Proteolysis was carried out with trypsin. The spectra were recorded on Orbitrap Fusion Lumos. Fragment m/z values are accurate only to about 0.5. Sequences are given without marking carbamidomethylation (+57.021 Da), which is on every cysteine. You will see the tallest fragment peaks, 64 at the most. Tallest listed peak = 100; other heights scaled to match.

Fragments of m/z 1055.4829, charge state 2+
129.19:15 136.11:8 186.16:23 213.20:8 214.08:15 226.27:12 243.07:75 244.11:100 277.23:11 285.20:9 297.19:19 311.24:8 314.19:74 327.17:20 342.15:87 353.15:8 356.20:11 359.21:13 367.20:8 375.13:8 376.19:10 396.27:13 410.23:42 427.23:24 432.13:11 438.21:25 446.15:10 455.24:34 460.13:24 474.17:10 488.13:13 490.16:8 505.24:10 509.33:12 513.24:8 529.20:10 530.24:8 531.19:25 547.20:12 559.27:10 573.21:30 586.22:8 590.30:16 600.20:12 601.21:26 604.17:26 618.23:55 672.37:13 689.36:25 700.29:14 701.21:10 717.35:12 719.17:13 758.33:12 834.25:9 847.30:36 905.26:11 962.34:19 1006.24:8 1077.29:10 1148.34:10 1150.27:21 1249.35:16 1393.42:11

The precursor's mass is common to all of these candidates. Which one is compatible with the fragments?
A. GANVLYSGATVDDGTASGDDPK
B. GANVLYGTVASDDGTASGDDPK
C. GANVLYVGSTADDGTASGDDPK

C, which is GANVLYVGSTADDGTASGDDPK. Ion types: b and y; matched: 14 for A, 14 for B and 17 for C.

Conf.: very strong
Identified fragments: 244.11 = y2; 359.21 = y3; 474.17 = y4; 531.19 = y5; 847.30 = y9; 962.34 = y10; 1077.29 = y11; 1148.34 = y12; 1249.35 = y13; 1393.42 = y15; 243.07 = b3; 342.15 = b4; 455.24 = b5; 717.35 = b7; 513.24 = y5-H2O; 438.21 = b5-NH3; 700.29 = b7-NH3; 314.19 = a4; 427.23 = a5; 590.30 = a6; 600.20 = y6-H2O or b6-H2O; 601.21 = b6-NH3 or y6-NH3; 618.23 = y6 or b6; 689.36 = y7 or a7; 136.11 = imm(Y)